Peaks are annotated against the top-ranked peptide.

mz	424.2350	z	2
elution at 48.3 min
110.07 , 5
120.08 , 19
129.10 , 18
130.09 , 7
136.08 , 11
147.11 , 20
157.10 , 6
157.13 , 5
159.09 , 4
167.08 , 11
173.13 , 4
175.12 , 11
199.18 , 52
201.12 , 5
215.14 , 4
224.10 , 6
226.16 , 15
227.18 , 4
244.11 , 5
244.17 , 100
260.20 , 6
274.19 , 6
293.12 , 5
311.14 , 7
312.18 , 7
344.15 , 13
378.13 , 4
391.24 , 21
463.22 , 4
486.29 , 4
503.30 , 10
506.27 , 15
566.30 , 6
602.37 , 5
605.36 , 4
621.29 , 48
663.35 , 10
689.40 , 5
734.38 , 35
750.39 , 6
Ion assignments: y1+ +K (147.11), y2+ +P (244.17), y3+ +F (391.24), y4+ +D (506.27), y5+ +D (621.29), y6+ +I (734.38), b2+ +II (227.18), y1-H2O+ (129.10), y1-NH3+ (130.09), y2-H2O+ (226.16), a2+ (199.18), internal IDD (344.15), internal DDF (378.13), imm. F (120.08)
Match: IIDDFPK
Chance of being right: 99%
Other possibilities: none found
Theoretical neutral mass: 846.4487 Da | Backbone bonds with an ion: 6 of 6 | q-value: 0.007 | Measured neutral mass: 846.455 Da

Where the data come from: The enzyme used for digestion was trypsin. Mass spectrometer Orbitrap Fusion Lumos, fragmentation HCD.